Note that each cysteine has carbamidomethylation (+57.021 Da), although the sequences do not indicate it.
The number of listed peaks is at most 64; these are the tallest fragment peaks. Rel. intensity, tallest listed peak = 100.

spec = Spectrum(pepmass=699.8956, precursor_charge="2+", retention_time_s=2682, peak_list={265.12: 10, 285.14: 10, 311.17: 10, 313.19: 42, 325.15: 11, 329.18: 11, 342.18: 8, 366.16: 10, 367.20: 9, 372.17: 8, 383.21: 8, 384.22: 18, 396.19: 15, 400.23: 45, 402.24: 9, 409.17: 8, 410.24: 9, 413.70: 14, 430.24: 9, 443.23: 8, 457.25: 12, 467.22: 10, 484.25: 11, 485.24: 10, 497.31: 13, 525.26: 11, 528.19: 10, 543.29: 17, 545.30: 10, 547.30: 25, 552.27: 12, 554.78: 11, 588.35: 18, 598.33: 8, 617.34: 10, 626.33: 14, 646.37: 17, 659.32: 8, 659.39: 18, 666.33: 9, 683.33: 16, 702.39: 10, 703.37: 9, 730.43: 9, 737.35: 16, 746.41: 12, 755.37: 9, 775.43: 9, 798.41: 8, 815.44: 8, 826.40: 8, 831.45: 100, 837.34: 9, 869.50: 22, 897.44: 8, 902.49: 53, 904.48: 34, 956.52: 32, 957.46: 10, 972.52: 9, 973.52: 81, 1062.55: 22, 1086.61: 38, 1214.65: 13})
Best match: AIQIAAGQVFPGAR [99%]
Modified residues: none | Formula: C63H103N19O17 | Calculated monoisotopic mass: 1397.7779 Da | Error: -0.9 ppm | Explained intensity: 42% | Cleavages seen: 7 of 13 | Measured neutral mass: 1397.777 Da | Residues the ladder does not order: A1-Q3, G7-Q8, P11-R14
Fragment annotation: {"831.45": "y8", "973.52": "y10", "902.49": "y9", "400.23": "y4", "313.19": "b3", "1086.61": "y11", "547.30": "y5", "384.22": "internal QIAA", "646.37": "y6", "497.31": "b5", "383.21": "y4-NH3", "443.23": "y9-NH3(2+)"}

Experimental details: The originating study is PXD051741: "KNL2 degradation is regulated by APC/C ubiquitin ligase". Taxon: Arabidopsis thaliana. Sample conditions: extract: IgG bead affinity purification, in-gel tryptic digest. Cleavage enzyme: trypsin. Spectra from maXis.